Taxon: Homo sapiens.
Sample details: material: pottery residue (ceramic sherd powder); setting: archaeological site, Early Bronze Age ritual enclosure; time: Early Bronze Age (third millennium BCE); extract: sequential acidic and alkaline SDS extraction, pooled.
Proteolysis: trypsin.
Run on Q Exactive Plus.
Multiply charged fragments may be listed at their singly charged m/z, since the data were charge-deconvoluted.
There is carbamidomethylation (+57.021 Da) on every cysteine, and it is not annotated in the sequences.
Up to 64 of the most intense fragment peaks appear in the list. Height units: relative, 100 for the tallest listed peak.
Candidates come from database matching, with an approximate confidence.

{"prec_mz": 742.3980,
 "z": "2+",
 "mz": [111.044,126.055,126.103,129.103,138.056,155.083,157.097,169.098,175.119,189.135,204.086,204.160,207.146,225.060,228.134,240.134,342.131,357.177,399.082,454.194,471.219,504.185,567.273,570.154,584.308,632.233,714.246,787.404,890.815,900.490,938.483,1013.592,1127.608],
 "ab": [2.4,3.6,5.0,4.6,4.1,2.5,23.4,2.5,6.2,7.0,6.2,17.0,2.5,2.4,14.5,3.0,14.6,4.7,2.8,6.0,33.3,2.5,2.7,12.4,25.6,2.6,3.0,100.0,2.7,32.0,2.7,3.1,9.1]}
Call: KDVSGPLPPAYSPR (0.60)
Neutral mass: 1482.781 Da
Peak annotations: int(GP) at 155.083, int(PA) at 169.098, y1 at 175.119, b6-NH3 at 567.273, b6 at 584.308, y7 at 787.404, y8 at 900.490